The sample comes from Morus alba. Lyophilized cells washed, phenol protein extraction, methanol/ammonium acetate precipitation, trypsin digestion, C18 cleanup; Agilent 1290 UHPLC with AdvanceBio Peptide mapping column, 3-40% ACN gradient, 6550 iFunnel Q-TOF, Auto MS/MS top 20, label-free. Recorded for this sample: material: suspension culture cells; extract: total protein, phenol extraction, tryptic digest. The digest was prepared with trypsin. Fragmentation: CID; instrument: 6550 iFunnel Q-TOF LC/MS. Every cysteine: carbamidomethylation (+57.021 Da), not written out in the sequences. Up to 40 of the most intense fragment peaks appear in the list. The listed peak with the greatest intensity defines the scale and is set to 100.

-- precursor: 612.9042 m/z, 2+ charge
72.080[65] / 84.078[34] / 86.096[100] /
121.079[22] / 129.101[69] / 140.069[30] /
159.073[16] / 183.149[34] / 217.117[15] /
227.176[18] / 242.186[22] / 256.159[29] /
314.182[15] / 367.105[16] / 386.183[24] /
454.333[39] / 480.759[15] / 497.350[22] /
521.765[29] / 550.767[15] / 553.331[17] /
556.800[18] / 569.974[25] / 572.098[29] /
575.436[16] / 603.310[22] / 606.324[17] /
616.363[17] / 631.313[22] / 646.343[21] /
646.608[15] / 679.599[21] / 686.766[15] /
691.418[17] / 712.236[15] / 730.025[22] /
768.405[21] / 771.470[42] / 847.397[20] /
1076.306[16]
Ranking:
* KLLVPLVSSLR, 60%
Neutral mass: 1223.794 Da
Matched peaks: imm L/I = 86.096 | imm V = 72.080 | y7 = 771.470 | b4 = 454.333 | b2 = 242.186